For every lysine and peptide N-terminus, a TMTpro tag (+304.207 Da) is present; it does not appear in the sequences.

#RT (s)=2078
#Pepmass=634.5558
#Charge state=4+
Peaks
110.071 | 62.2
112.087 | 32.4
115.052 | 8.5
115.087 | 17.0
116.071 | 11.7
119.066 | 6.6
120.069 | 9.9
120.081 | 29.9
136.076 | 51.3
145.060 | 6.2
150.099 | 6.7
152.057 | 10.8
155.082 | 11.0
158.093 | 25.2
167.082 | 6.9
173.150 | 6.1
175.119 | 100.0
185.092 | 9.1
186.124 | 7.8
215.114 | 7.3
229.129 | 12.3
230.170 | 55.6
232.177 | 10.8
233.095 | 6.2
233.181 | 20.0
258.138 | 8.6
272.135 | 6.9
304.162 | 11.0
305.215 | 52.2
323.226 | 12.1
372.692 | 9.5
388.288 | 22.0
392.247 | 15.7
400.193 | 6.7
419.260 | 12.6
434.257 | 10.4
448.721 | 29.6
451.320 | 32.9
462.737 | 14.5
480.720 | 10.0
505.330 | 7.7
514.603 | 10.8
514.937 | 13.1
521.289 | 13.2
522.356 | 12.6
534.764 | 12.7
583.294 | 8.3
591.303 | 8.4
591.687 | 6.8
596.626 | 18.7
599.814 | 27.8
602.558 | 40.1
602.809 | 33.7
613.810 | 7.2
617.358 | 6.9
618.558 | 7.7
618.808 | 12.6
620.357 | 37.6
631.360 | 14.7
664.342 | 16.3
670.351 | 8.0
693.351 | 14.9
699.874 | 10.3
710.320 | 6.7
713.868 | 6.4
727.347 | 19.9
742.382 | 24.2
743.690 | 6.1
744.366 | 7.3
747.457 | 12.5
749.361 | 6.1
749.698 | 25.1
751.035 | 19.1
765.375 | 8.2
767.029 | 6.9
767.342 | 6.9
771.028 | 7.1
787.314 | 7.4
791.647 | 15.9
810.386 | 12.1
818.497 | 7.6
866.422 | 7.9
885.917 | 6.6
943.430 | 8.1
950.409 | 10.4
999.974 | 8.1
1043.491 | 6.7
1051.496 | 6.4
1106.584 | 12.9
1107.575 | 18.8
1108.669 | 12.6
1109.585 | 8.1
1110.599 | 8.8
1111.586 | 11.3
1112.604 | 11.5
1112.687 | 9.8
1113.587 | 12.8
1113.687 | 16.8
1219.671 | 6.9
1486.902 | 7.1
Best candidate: SIDMDRGFLSGPM[Oxidation]GSGM[Oxidation]RER
Confidence: 0.99
Not ruled out: none close
Formula: C97[13C]7H172N30[15N]2O35S3; Precursor mass error: -2.3 ppm; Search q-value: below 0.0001; Protein match: Myelin expression factor 2 (MYEF2, Q9P2K5); Protein positions: 498-517; Organism: Homo sapiens; Neutral mass: 2534.194 Da
Interpreted peaks: 112.087 = immonium R-NH3; 120.081 = immonium F; 158.093 = y1-NH3; 175.119 = y1; 304.162 = y2; 305.215 = intact tag; 392.247 = b1; 505.330 = b2; 613.810 = b8²⁺; 618.558 = precursor-CH4SO⁴⁺; 618.808 = precursor-CH4SO⁴⁺+i; 620.357 = b3; 670.351 = b9²⁺; 713.868 = b10²⁺; 742.382 = b11²⁺; 866.422 = b5

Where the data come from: The biological material was derived from Homo sapiens. Sample conditions: strain: LNCaP; material: nuclear lysate. Proteins were cut into peptides with trypsin. Tandem mass spectra were obtained on Orbitrap Exploris 480 by means of HCD fragmentation.